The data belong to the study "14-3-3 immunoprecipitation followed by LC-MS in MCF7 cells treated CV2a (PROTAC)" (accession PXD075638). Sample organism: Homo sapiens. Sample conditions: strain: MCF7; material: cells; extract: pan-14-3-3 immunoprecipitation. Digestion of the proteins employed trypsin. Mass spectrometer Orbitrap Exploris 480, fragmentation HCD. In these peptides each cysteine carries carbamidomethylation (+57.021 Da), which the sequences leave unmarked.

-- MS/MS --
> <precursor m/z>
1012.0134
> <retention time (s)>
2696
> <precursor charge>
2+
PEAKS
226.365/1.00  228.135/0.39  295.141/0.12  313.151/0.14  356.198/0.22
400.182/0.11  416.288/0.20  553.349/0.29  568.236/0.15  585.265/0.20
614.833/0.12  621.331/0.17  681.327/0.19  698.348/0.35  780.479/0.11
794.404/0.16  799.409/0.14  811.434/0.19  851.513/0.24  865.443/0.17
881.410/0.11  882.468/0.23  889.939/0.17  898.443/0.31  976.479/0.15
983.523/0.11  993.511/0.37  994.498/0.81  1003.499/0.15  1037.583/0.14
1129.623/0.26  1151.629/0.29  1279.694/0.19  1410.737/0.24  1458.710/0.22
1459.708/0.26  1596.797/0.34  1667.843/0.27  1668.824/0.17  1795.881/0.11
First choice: VQQAGEMQNWAQVHGVLK 0.99
Molecular formula: C88H139N27O26S
Monoisotopic mass: 2022.0105 Da
Precursor error: +0.8 ppm
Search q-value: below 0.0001
Species: Homo sapiens
Neutral mass: 2022.012 Da
Residues the ladder does not order: V1-Q2, G5-E6, Q12-V13, G15-K18
Annotated peaks: 228.135: b2+, 356.198: b3+, 416.288: y4+, 553.349: y5+, 780.479: y7+, 851.513: y8+, 889.939: y16-NH3++, 898.443: y16++, 1003.499: precursor-NH3++, 1037.583: y9+, 1151.629: y10+, 1279.694: y11+, 1410.737: y12+, 1596.797: y14+, 1667.843: y15+, 1795.881: y16+